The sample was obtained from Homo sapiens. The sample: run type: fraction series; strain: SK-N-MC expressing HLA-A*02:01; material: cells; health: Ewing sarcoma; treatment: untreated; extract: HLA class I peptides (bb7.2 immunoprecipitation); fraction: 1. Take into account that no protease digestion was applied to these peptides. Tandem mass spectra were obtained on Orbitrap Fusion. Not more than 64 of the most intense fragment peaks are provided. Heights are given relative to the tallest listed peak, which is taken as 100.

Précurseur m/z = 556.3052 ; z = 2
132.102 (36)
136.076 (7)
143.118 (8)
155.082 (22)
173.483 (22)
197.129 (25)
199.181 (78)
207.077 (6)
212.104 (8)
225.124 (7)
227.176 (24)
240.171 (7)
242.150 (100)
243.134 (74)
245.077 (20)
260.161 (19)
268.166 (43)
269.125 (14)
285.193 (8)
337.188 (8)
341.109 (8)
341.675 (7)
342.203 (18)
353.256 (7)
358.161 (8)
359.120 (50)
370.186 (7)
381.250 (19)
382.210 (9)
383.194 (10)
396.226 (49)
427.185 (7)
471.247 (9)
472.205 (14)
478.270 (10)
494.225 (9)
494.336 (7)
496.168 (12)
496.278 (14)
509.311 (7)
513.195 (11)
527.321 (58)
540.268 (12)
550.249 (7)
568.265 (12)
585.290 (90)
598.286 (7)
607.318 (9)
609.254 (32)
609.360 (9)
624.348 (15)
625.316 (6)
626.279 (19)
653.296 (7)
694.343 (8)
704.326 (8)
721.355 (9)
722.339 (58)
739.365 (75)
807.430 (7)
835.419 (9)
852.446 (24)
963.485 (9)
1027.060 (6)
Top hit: LIDENPGLQL
Certainty: near certain, 99%
Alternatives: none found
Modifications: none
Elemental formula: C49H82N12O17
Precursor mass error: +3.4 ppm
Explained intensity: 71%
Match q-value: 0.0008
Protein: DNA-dependent protein kinase catalytic subunit (PRKDC, P78527)
Residues: 2510-2519
Species: Homo sapiens
Observed mass: 1110.596 Da
Order taken from the database: P6-G7
Fragment annotation:
132.10 → y1
260.16 → y2
527.32 → y5
227.18 → b2
342.20 → b3
471.25 → b4
585.29 → b5
739.37 → b7
852.45 → b8
242.15 → y2-18
243.13 → y2-17
568.27 → b5-17
721.36 → b7-18
722.34 → b7-17
835.42 → b8-17
963.49 → b9-17
199.18 → a2
155.08 → int PG
212.10 → int NP
245.08 → int DE
268.17 → int PGL
269.13 → int NPG
341.11 → int DEN-18
358.16 → int IDE
359.12 → int DEN
382.21 → int NPGL
396.23 → int PGLQ
472.21 → int IDEN